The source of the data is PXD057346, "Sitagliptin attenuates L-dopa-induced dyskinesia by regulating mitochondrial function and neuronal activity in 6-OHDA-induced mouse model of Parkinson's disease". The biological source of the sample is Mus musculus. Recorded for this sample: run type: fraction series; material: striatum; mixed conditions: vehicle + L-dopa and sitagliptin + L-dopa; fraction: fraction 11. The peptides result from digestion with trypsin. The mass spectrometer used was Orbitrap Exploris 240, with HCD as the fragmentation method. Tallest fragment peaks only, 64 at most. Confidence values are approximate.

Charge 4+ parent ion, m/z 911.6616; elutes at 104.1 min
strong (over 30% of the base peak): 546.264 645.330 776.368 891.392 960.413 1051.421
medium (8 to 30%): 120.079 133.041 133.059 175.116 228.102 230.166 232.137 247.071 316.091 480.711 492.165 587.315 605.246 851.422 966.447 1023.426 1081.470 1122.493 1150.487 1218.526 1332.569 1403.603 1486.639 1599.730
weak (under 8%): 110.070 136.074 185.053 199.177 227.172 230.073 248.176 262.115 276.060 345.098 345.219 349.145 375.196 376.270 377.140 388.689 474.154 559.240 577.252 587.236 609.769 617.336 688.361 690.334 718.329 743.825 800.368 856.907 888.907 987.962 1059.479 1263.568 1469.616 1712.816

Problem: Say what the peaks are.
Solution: 175.116 y1 +R; 232.137 y2 +G; 345.219 y3 +I; 587.315 y5 +NQ; 688.361 y6 +T; 851.422 y7 +Y; 966.447 y8 +D; 1081.470 y9 +D; 1218.526 y10 +H; 609.769 y10++; 1332.569 y11 +N; 1403.603 y12 +A; 888.907 y15++ +LLM(ox); 546.264 b3 +(tmt)-NSD; 645.330 b4 +V; 776.368 b5 +M; 891.392 b6 +D; 1051.421 b7 +C(cam); 1150.487 b8 +V; 1263.568 b9 +I; 1486.639 y13-CH4SO; 1599.730 y14-CH4SO; 1712.816 y15-CH4SO; 856.907 y15-CH4SO++; 1469.616 b24-H2O++; 617.336 a4; 1023.426 a7; 1122.493 a8; 199.177 internal IL-CO; 227.172 internal IL; 230.073 internal DGG; 247.071 internal MD; 262.115 internal GGF; 276.060 internal DC(cam); 345.098 internal DDGG; 375.196 internal GGFL; 377.140 internal DGGF; 110.070 imm. H; 120.079 imm. F; 133.041 imm. C(cam); 136.074 imm. Y; 230.166 whole tag

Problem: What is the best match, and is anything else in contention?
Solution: (tmt)-NSDVMDC(cam)VILDDGGFLLM(ox)ANHDDYTNQIGR
Probability correct: 0.99